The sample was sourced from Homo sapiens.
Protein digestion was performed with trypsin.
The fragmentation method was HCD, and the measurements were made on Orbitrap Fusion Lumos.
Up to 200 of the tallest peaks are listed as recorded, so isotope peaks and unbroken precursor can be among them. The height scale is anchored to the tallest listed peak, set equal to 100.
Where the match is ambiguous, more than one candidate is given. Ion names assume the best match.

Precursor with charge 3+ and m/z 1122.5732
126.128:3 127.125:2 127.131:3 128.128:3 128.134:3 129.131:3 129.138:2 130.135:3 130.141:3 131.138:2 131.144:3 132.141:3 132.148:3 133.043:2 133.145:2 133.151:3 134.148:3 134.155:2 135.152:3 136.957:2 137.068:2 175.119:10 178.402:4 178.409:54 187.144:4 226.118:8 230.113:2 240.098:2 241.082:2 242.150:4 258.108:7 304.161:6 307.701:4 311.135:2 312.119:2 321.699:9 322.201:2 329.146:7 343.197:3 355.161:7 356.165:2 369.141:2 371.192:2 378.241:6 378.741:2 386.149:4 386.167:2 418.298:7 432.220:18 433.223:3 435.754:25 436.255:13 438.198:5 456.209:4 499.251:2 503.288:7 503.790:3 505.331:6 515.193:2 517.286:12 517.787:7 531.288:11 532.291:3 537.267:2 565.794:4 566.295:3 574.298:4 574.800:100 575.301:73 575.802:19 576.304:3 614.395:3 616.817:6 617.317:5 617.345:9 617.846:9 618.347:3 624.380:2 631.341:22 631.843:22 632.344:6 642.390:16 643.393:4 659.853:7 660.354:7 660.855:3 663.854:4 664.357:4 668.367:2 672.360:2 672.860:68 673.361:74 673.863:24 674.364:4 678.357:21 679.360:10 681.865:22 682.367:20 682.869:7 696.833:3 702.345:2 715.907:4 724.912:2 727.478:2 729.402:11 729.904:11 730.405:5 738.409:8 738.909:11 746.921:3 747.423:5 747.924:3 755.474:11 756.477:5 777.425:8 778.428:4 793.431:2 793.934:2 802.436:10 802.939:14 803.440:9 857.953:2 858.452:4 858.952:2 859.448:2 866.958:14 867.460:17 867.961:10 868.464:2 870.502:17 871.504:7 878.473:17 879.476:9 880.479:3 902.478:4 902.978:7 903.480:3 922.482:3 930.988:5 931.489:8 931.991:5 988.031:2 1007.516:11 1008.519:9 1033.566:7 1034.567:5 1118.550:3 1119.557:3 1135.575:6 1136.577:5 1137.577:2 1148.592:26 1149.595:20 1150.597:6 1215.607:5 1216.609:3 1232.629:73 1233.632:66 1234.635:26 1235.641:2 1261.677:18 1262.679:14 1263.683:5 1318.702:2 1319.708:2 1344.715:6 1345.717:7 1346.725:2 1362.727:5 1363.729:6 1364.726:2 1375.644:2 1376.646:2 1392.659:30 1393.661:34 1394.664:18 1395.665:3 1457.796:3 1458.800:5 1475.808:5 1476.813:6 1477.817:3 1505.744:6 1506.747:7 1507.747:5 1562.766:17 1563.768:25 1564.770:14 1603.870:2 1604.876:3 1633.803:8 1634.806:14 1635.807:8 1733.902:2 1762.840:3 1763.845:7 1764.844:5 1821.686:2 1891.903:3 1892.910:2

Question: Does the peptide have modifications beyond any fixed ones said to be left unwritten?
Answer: Yes, it carries a TMTpro tag on the N-terminus and carbamidomethylation on C16.

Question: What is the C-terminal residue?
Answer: The residue is arginine (R).

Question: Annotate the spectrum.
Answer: y1 at 175.119, y2 at 304.161, y3 at 432.220, y4 at 531.288, y5 at 678.357, y6 at 777.425, y7 at 878.473, y8 at 1007.516, y9 at 1135.575, y10 at 1232.629, y10^2 at 616.817, y11 at 1392.659, y11^2 at 696.833, y12 at 1505.744, y13 at 1562.766, y14 at 1633.803, y15 at 1762.840, b1 at 418.298, b2 at 505.331, b3 at 642.390, b3^2 at 321.699, b4 at 755.474, b4^2 at 378.241, b5 at 870.502, b5^2 at 435.754, b6 at 1033.566, b6^2 at 517.286, b7 at 1148.592, b7^2 at 574.800, b8 at 1261.677, b8^2 at 631.341, b9 at 1362.727, b9^2 at 681.865, b10 at 1475.808, b10^2 at 738.409, b11 at 1603.870, b11^2 at 802.436, b12^2 at 866.958, b13^2 at 902.478, b14^2 at 930.988, y9-NH3 at 1118.550, y10-NH3 at 1215.607, y11-NH3 at 1375.644, b3-H2O at 624.380, b7-H2O^2 at 565.794, b9-H2O at 1344.715, b9-H2O^2 at 672.860, b10-H2O at 1457.796, b10-H2O^2 at 729.402, b11-H2O^2 at 793.431, b12-H2O^2 at 857.953, b12-NH3^2 at 858.452, b14-NH3^2 at 922.482, a3 at 614.395, a4 at 727.478, internal PQ at 226.118, internal QE-CO at 230.113, internal QE-H2O at 240.098, internal LQ at 242.150, internal QE at 258.108, internal QEA-H2O at 311.135, internal QEA at 329.146, internal TLQ at 343.197, internal PQE at 355.161, internal LQE at 371.192, internal C(cam)PQ at 386.149, internal QEAG at 386.167, internal PQET at 456.209, internal C(cam)PQE at 515.193, internal PQETVF at 702.345, imm. C(cam) at 133.043, reporter at 126.128, reporter at 127.125, reporter at 127.131, reporter at 128.128, reporter at 128.134, reporter at 129.131, reporter at 129.138, reporter at 130.135, reporter at 130.141, reporter at 131.138, reporter at 131.144, reporter at 132.141, reporter at 132.148, reporter at 133.145, reporter at 133.151, reporter at 134.148, reporter at 134.155, reporter at 135.152, b3^2 iso1 at 322.201, internal PQE iso1 at 356.165, b4^2 iso1 at 378.741, y3 iso1 at 433.223, b5^2 iso1 at 436.255, b6^2 iso1 at 517.787, y4 iso1 at 532.291, b7-H2O^2 iso1 at 566.295, b7^2 iso1 at 575.301, b7^2 iso2 at 575.802, b7^2 iso3 at 576.304, y10^2 iso1 at 617.317, b8^2 iso1 at 631.843, b8^2 iso2 at 632.344, b3 iso1 at 643.393, b9-H2O^2 iso1 at 673.361, b9-H2O^2 iso2 at 673.863, b9-H2O^2 iso3 at 674.364, y5 iso1 at 679.360, b9^2 iso1 at 682.367, b9^2 iso2 at 682.869, b10-H2O^2 iso1 at 729.904, b10-H2O^2 iso2 at 730.405, b10^2 iso1 at 738.909, b4 iso1 at 756.477, y6 iso1 at 778.428, b11-H2O^2 iso1 at 793.934, b11^2 iso1 at 802.939, b11^2 iso2 at 803.440, b12-NH3^2 iso1 at 858.952, b12-NH3^2 iso2 at 859.448, b12^2 iso1 at 867.460, b12^2 iso2 at 867.961, b12^2 iso3 at 868.464, b5 iso1 at 871.504, y7 iso1 at 879.476, y7 iso2 at 880.479, b13^2 iso1 at 902.978, b13^2 iso2 at 903.480, b14^2 iso1 at 931.489, b14^2 iso2 at 931.991, y8 iso1 at 1008.519, b6 iso1 at 1034.567, y9-NH3 iso1 at 1119.557, y9 iso1 at 1136.577, y9 iso2 at 1137.577, b7 iso1 at 1149.595, b7 iso2 at 1150.597, y10-NH3 iso1 at 1216.609, y10 iso1 at 1233.632, y10 iso2 at 1234.635, y10 iso3 at 1235.641, b8 iso1 at 1262.679, b8 iso2 at 1263.683, b9-H2O iso1 at 1345.717, b9-H2O iso2 at 1346.725, b9 iso1 at 1363.729, b9 iso2 at 1364.726, y11-NH3 iso1 at 1376.646, y11 iso1 at 1393.661, y11 iso2 at 1394.664, y11 iso3 at 1395.665, b10-H2O iso1 at 1458.800, b10 iso1 at 1476.813, b10 iso2 at 1477.817, y12 iso1 at 1506.747, y12 iso2 at 1507.747, y13 iso1 at 1563.768, y13 iso2 at 1564.770, b11 iso1 at 1604.876, y14 iso1 at 1634.806, y14 iso2 at 1635.807

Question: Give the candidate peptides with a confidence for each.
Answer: (tmtpro)-LSHLDYDITLQEAGLC(cam)PQETVFVQER (prob. 99%)

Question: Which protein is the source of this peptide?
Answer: UBX domain-containing protein 7 (UBXN7, O94888), residues 463 to 488.